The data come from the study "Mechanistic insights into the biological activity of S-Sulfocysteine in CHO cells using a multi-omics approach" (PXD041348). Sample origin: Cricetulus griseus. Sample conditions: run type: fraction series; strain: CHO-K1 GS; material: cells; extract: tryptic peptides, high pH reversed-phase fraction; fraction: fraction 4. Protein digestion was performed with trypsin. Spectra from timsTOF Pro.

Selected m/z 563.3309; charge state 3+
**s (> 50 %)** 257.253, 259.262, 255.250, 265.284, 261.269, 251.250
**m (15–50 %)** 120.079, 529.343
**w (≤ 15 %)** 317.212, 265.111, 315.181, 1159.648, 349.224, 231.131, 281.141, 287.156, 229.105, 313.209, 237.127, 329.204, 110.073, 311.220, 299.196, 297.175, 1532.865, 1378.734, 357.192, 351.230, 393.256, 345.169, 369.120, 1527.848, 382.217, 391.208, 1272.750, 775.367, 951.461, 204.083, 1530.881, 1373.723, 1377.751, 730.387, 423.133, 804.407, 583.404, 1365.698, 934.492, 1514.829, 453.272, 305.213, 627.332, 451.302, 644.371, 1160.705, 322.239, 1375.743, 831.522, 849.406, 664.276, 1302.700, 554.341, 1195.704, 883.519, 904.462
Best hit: (tmtpro)-K(tmtpro)FC(cam)DIQIR
Match probability: 0.90
Mods: a TMTpro tag on the N-terminus, a TMTpro tag on K1 and carbamidomethylation on C3
Calculated monoisotopic mass: 1686.9736 Da
Share of listed intensity explained: 9%
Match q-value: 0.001
Stretches of unproven order: Q6-R8
Fragment matches: 120.079 [immonium F], 305.213 [cleaved tag], 529.343 [y4], 644.371 [y5], 804.407 [y6], 951.461 [y7], 1159.648 [b4], 1272.750 [b5]